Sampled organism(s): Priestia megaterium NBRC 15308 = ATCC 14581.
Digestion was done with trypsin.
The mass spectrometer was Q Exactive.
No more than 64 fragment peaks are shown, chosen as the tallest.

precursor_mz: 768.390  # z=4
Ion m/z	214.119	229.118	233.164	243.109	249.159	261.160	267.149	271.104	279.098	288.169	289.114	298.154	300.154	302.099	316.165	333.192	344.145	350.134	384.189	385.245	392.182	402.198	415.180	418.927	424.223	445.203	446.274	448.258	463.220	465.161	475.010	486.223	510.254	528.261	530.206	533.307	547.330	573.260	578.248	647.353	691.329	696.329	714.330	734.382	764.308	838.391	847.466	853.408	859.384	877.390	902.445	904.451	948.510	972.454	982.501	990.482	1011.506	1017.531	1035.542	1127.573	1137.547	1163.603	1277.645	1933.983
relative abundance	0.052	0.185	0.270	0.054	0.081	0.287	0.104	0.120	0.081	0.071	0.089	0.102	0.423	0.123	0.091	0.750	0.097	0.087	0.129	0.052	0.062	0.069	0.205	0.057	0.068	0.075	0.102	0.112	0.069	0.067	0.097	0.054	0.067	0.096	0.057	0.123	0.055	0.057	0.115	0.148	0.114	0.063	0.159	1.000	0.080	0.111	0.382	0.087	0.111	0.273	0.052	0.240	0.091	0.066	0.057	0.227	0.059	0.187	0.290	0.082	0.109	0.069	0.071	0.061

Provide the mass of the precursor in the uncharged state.
A neutral mass of 3069.531 Da follows from (m/z − 1.00728) × 4.

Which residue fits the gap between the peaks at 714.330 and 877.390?
The gap amounts to 163.060; the matching residue is tyrosine (Y) at residue mass 163.063.

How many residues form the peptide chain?
It contains 28 residues.

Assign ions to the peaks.
333.192: y2 +WK
446.274: y3 +I
533.307: y4 +S
647.353: y5 +N
734.382: y6 +S
847.466: y7 +L
948.510: y8 +T
1035.542: y9 +S
1163.603: y11 +GA
1277.645: y12 +N
1933.983: y18
300.154: b3 +LAD
528.261: b5 +LD
714.330: b7 +AD
877.390: b8 +Y
990.482: b9 +I
1137.547: b10 +F
316.165: y2-NH3
1017.531: y9-H2O
902.445: y17-NH3++
510.254: b5-H2O
859.384: b8-H2O
972.454: b9-H2O
214.119: internal VN
229.118: internal DL
233.164: internal IF-CO
243.109: internal NGA
261.160: internal IF
271.104: internal SNS-H2O
279.098: internal DY
289.114: internal SNS
302.099: internal DAD
344.145: internal DLD
350.134: internal ADY
392.182: internal DYI
402.198: internal LSNS
415.180: internal ADLD
424.223: internal YIF
445.203: internal NSDK
463.220: internal ADYI
465.161: internal DADY

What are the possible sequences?
- LADLDADYIFLVNSDKNGASTLSNSIWK [0.98]